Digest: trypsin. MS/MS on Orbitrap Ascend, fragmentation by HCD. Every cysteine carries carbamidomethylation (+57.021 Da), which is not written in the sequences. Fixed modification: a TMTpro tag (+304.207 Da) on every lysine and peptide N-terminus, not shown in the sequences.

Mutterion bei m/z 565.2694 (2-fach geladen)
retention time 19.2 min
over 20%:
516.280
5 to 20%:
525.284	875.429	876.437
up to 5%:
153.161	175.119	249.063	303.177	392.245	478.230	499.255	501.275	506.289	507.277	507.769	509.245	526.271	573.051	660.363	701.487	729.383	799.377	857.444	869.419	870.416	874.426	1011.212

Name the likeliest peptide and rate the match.
SNPGS[+79.9663]QR
ID confidence: confident
Lower-ranked matches: -

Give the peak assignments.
[(175.119, "y1"), (303.177, "y2"), (392.245, "b1"), (506.289, "b2"), (516.280, "precursor-H3PO4²⁺"), (526.271, "y5-H3PO4"), (660.363, "b4"), (729.383, "b5-H3PO4"), (857.444, "b6-H3PO4")]

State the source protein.
Kinesin-like protein KIF26B (KIF26B, Q2KJY2), residues 1939 to 1945.

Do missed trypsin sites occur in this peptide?
No missed sites.